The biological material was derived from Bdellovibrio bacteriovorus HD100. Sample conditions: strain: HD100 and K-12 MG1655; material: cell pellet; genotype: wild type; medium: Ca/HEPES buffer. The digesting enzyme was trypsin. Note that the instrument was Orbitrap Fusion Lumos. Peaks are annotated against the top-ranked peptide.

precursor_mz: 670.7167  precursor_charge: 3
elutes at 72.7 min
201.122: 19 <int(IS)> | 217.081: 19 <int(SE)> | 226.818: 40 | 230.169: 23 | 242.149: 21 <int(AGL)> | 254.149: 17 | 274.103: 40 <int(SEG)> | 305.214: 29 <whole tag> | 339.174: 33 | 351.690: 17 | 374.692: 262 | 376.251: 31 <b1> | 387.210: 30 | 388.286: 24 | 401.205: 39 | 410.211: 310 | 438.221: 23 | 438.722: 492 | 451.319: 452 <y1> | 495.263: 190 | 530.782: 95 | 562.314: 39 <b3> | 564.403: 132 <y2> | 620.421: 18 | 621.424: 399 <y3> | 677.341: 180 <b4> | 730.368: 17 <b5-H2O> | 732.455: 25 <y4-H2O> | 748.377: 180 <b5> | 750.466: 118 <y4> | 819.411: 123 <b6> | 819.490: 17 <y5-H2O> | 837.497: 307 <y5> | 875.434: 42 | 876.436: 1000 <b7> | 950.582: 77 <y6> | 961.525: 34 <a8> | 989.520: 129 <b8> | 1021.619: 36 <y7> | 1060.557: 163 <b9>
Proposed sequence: [TMTpro]-AADDAAGLAISEGLK[TMTpro], very strong
Modified residues: a TMTpro tag on the N-terminus and a TMTpro tag on K15; Calculated mass: 2009.1290 Da; Precursor mass error: -0.4 ppm; Neutral mass: 2009.128 Da; Residues the ladder does not order: A2-D3